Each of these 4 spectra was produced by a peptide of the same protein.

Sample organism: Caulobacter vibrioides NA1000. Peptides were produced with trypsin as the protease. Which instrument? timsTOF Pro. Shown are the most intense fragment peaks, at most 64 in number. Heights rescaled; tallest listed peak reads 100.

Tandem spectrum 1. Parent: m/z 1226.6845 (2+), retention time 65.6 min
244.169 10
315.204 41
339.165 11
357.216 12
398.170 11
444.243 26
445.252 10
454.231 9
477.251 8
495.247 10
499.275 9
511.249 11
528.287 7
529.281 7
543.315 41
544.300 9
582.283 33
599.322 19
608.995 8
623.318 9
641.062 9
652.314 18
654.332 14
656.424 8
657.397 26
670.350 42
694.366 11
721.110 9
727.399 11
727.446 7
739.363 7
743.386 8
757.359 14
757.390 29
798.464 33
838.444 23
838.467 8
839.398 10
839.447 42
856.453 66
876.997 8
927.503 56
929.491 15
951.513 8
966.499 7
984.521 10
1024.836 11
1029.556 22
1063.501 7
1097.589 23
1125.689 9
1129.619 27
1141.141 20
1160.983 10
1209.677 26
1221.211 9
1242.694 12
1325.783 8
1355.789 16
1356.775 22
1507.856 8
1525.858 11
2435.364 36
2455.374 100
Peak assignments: [(244.169, "y2"), (315.204, "y3"), (444.243, "y4"), (511.249, "b5-17"), (528.287, "b5"), (543.315, "y5"), (582.283, "b6-17"), (599.322, "b6"), (670.350, "b7"), (727.446, "y7"), (739.363, "b8-18"), (757.390, "b8"), (798.464, "y8"), (838.444, "b9-18"), (839.447, "b9-17"), (856.453, "b9"), (927.503, "b10"), (966.499, "b11-18"), (984.521, "b11"), (1097.589, "b12"), (1129.619, "y11"), (1242.694, "y12"), (1355.789, "y13"), (1507.856, "b16-18"), (1525.858, "b16")]
Suggested sequence: TALQNAASVAGLLITTEAAIVEAPK
ID confidence: 0.99

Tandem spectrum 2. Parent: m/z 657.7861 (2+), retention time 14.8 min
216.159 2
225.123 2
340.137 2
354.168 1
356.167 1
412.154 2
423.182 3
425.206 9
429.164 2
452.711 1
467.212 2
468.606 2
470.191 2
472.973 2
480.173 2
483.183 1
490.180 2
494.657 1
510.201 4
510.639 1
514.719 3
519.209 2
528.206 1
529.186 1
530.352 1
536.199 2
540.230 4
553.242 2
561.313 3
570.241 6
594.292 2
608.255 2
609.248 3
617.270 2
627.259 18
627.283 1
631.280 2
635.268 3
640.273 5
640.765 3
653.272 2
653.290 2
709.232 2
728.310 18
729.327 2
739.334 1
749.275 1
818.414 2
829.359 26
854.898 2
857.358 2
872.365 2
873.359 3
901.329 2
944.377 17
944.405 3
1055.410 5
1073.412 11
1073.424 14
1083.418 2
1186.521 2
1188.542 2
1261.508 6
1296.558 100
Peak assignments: [(225.123, "b2-17"), (354.168, "b3-17"), (425.206, "y3"), (528.206, "y9-18^2+"), (540.230, "y4"), (570.241, "b5-17"), (609.248, "y5-18"), (627.259, "y5"), (728.310, "y6"), (829.359, "y7"), (872.365, "b8-18"), (873.359, "b8-17"), (944.377, "y8"), (1055.410, "y9-18"), (1073.424, "y9"), (1186.521, "y10")]
Suggested sequence: QIEDTTSDYDK
ID confidence: 0.99

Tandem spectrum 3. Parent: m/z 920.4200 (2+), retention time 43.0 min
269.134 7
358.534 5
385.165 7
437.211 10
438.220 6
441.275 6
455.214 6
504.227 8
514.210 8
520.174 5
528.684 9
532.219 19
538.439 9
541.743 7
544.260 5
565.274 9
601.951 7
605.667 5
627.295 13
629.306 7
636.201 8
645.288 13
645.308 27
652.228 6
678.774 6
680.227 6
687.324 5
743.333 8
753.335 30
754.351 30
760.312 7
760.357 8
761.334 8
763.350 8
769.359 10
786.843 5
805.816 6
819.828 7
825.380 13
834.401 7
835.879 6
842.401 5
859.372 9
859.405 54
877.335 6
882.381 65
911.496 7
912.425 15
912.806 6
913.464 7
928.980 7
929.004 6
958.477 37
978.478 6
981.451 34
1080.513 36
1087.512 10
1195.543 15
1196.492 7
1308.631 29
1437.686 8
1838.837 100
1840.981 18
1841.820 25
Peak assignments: [(385.165, "b4-18"), (437.211, "y3"), (504.227, "a5"), (514.210, "b5-18"), (532.219, "b5"), (565.274, "y4"), (627.295, "b6-18"), (645.308, "b6"), (753.335, "y6"), (761.334, "y13-17^2+"), (825.380, "y14-18^2+"), (859.405, "b8"), (882.381, "y7"), (958.477, "b9"), (981.451, "y8"), (1080.513, "y9"), (1087.512, "b10"), (1195.543, "y10"), (1308.631, "y11"), (1437.686, "y12")]
Suggested sequence: TAETELDVVEGMQFDR
ID confidence: 0.99

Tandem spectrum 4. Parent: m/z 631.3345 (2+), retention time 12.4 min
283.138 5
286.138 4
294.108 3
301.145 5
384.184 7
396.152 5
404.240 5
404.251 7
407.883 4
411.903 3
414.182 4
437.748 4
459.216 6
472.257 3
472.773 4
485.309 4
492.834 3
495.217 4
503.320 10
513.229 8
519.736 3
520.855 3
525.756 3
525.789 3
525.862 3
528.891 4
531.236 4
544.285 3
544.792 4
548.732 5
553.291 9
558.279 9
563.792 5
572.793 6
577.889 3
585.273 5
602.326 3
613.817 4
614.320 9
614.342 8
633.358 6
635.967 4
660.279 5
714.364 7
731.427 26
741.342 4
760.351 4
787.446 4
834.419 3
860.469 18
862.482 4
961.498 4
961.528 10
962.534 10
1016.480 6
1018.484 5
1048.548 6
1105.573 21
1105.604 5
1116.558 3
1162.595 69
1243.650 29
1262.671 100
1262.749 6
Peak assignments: [(283.138, "b4-18"), (384.184, "b5-18"), (404.251, "y3"), (472.257, "y8-18^2+"), (485.309, "y4-18"), (503.320, "y4"), (513.229, "b6-18"), (531.236, "b6"), (544.285, "y10-18^2+"), (544.792, "y10-18^2+ isotope"), (553.291, "y10^2+"), (558.279, "b11^2+"), (572.793, "y11-18^2+"), (614.342, "y5-18"), (731.427, "y6"), (741.342, "b8-18"), (860.469, "y7"), (961.528, "y8"), (962.534, "y8 isotope"), (1048.548, "y9"), (1105.573, "y10"), (1162.595, "y11")]
Suggested sequence: VGGSTEVEVKEK
ID confidence: 0.99

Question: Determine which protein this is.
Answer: Chaperonin GroEL (groEL, B8H163).

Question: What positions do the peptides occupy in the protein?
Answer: TAETELDVVEGMQFDR (182-197), QIEDTTSDYDK (352-362), VGGSTEVEVKEK (381-392), TALQNAASVAGLLITTEAAIVEAPK (503-527).

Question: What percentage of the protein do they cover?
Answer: 12% of the protein: 64 of 547 residues.